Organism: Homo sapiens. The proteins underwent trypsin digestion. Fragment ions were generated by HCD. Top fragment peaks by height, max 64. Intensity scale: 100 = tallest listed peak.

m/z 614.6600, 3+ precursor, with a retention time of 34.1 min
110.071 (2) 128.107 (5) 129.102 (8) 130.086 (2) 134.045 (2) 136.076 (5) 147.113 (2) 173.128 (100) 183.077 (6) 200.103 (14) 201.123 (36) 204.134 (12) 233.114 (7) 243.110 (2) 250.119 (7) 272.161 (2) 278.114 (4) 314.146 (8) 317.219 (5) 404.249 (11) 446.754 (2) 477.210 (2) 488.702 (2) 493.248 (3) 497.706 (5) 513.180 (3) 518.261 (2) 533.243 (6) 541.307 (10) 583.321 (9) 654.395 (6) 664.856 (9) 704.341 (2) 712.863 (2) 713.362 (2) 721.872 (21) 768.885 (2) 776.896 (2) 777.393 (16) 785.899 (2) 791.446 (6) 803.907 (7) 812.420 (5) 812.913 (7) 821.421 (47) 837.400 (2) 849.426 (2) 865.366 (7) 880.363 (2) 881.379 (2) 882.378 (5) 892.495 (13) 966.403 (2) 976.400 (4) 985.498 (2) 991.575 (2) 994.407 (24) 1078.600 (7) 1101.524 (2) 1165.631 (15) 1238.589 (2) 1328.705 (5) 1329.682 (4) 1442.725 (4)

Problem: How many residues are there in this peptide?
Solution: A total of 17 residues.

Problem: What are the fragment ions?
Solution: 173.128 is a2, 821.421 is y15^2, 201.123 is b2, 721.872 is y13^2, 777.393 is y14-NH3^2, 1165.631 is y11, 200.103 is internal AQ, 892.495 is y8, 204.134 is y2, 404.249 is y4, 541.307 is y5, 664.856 is y12^2, 583.321 is y11^2, 314.146 is internal AQN, 129.102 is y1-H2O, 1078.600 is y10, 812.913 is y15-NH3^2, 250.119 is internal NY-CO, 654.395 is y6, 791.446 is y7, 812.420 is y15-H2O^2, 317.219 is y3, 1328.705 is y12, 136.076 is imm Y, 278.114 is internal NY, 1442.725 is y13, 243.110 is internal QN, 713.362 is y13-NH3^2, 446.754 is y8^2, 776.896 is y14-H2O^2, 110.071 is imm H, 477.210 is internal AQNY, 991.575 is y9, 785.899 is y14^2, 147.113 is y1, 130.086 is y1-NH3, 712.863 is y13-H2O^2, 272.161 is b3

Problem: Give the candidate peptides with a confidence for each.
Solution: TVAQNYSSVTHLHSIGK, 90%

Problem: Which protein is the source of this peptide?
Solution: Carboxypeptidase M (CPM, P14384), residues 34 to 50.